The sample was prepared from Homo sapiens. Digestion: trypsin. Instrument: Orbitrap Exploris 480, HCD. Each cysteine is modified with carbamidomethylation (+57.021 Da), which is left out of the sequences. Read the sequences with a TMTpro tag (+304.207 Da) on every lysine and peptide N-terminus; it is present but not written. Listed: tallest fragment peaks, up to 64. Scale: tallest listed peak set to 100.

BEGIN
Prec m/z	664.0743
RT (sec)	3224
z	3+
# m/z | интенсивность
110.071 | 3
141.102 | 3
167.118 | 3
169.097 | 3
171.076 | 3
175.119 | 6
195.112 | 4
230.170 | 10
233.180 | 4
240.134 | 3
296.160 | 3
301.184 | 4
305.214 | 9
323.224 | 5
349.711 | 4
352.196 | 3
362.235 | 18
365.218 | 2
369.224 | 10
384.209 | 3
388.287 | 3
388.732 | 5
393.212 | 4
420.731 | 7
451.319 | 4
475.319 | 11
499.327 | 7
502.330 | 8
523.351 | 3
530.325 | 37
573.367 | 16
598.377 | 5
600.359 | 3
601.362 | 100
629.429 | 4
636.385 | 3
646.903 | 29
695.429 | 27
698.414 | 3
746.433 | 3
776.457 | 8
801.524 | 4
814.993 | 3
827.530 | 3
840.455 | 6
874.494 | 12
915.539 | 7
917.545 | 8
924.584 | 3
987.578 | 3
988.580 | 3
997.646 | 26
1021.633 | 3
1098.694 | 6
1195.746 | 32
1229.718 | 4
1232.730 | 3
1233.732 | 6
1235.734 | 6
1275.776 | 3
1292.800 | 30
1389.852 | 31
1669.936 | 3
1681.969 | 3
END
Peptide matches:
1. GPAAPPPTPVKPPR, probability 0.99
Share of listed intensity explained: 74% | Cleavages seen: 10 of 13 | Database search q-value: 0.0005 | Protein: Caveolae-associated protein 3 (CAVIN3, Q969G5) | Location: 198-211 | Species: Homo sapiens | Residues the ladder does not order: P2-A3, P9-V10
Peaks accounted for: int. PA-CO = 141.102; int. PP-CO = 167.118; int. PA = 169.097; y1 = 175.119; int. PP = 195.112; int. PAA = 240.134; int. PPT = 296.160; cleaved tag = 305.214; y3-NH3 = 352.196; b1 = 362.235; y3 = 369.224; int. PPPT = 393.212; y6++ = 499.327; a3 = 502.330; b3 = 530.325; a4 = 573.367; y8++ = 598.377; b4 = 601.362; int. PVK = 629.429; y9++ = 646.903; y10++ = 695.429; b5 = 698.414; y4 = 801.524; y13++ = 814.993; int. PTPVK = 827.530; int. PPTPVK = 924.584; y6 = 997.646; y7 = 1098.694; y8 = 1195.746; y9-NH3 = 1275.776; y9 = 1292.800; y10 = 1389.852